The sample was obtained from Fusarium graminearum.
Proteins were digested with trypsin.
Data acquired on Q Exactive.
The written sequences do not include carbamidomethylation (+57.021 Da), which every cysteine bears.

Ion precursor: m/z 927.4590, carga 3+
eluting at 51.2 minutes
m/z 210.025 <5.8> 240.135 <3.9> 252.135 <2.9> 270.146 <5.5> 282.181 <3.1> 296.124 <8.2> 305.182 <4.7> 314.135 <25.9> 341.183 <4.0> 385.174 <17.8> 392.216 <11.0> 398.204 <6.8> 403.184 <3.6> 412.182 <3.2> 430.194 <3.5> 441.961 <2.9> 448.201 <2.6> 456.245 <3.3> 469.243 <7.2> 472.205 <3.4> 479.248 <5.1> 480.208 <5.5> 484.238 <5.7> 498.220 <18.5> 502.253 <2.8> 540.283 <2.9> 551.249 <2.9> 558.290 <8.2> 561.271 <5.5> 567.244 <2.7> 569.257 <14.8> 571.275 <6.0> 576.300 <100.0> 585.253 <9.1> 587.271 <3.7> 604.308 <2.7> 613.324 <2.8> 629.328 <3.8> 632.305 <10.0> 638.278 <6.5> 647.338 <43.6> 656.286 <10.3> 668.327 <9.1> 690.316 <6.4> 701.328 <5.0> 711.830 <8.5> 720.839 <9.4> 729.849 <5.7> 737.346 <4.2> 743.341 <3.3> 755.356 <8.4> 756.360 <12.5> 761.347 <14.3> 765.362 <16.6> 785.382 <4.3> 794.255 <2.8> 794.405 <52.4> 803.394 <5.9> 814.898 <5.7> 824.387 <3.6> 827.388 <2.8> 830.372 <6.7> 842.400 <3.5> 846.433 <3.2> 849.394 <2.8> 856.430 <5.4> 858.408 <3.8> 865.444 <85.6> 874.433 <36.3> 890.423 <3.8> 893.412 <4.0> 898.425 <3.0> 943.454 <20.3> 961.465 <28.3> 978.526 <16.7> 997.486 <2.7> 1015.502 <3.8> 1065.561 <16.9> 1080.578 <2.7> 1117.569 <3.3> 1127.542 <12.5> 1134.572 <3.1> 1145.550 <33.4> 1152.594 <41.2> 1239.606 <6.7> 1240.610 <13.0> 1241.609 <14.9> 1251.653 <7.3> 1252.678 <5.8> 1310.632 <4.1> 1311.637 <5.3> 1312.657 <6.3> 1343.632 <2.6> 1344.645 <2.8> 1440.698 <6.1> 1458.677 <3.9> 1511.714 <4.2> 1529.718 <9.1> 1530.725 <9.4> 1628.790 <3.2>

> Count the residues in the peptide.
The peptide has 28 residues.

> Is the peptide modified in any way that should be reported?
None to report.

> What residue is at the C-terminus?
It is lysine (K).

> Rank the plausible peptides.
APATQYELSPSPTDAVSSIAFAPSSGTK
Estimated confidence: 0.98

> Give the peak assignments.
305.182 y3+; 392.216 y4+; 479.248 y5+; 576.300 y6+; 647.338 y7+; 794.405 y8+; 865.444 y9+; 978.526 y10+; 1065.561 y11+; 1152.594 y12+; 1251.653 y13+; 240.135 b3+; 341.183 b4+; 469.243 b5+; 632.305 b6+; 761.347 b7+; 874.433 b8+; 961.465 b9+; 1145.550 b11+; 1458.677 b14+; 1529.718 b15+; 1628.790 b16+; 558.290 y6-H2O+; 629.328 y7-H2O+; 1134.572 y12-H2O+; 743.341 b7-H2O+; 943.454 b9-H2O+; 1127.542 b11-H2O+; 1511.714 b15-H2O+; 604.308 a6+; 846.433 a8+; 252.135 int. PAT-H2O; 270.146 int. PAT; 296.124 int. PTD-H2O; 314.135 int. PTD; 385.174 int. PTDA; 398.204 int. PATQ; 430.194 int. PSSGT; 484.238 int. PTDAV; 498.220 int. PSPTD; 561.271 int. PATQY; 569.257 int. PSPTDA; 571.275 int. PTDAVS; 1530.725 b15+ iso1

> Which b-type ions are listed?
b3, b4, b5, b6, b7, b8, b9, b11, b14, b15 and b16.

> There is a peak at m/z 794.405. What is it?
The annotation at m/z 794.405 is y8+, which stands for the last 8 residues (FAPSSGTK), charge 1+.

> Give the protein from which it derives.
Mitotic checkpoint protein BUB3 (FUG_LOCUS356206, A0A2H3FGJ2, Gibberella zeae), residues 2 to 29.